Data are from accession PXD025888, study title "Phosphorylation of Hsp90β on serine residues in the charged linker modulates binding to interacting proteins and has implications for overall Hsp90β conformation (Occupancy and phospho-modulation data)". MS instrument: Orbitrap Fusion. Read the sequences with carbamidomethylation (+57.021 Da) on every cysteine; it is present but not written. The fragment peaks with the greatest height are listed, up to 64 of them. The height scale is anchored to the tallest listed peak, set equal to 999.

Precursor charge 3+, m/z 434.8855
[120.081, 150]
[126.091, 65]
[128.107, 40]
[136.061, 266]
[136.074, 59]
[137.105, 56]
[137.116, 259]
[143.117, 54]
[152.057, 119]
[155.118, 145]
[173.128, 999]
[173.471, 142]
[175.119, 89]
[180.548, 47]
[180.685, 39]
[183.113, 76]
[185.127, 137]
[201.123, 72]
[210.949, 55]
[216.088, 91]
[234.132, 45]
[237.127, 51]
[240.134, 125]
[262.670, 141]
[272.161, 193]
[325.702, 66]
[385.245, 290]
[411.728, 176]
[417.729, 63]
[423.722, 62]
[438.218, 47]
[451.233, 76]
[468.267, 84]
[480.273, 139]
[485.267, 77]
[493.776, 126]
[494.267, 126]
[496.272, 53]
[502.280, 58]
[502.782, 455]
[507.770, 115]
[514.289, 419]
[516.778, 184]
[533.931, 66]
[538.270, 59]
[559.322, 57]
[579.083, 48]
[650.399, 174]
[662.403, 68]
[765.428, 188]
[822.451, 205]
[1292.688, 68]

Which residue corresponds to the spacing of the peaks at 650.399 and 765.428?
The spacing comes out at 115.029. That corresponds to aspartate (D), residue mass 115.027.

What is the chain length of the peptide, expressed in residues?
Length: 11 residues.

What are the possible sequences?
* SLS(+79.97)LGDK(+8.01)EISR(+10.01) (confidence 98%)

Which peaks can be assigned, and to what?
185.127 = y_1, 272.161 = y_2, 385.245 = y_3, 514.289 = y_4, 650.399 = y_5, 325.702 = y_5^2+, 765.428 = y_6, 822.451 = y_7, 411.728 = y_7^2+, 468.267 = y_8^2+, 201.123 = b_2, 496.272 = y_4-18, 502.782 = y_9-98^2+, 559.322 = y_10-98^2+, 183.113 = b_2-18, 173.128 = a_2, 438.218 = int. GDK(+8.01)E, 494.267 = int. DK(+8.01)EI

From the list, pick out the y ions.
y1, y2, y3, y4, y5, y6, y7 and y8.

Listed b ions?
b2.

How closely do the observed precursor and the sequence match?
Calculated m/z 434.8855 implies an error of 0.0 ppm.

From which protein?
Synergin gamma (SYNRG, Q9UMZ2), residues 1073 to 1083.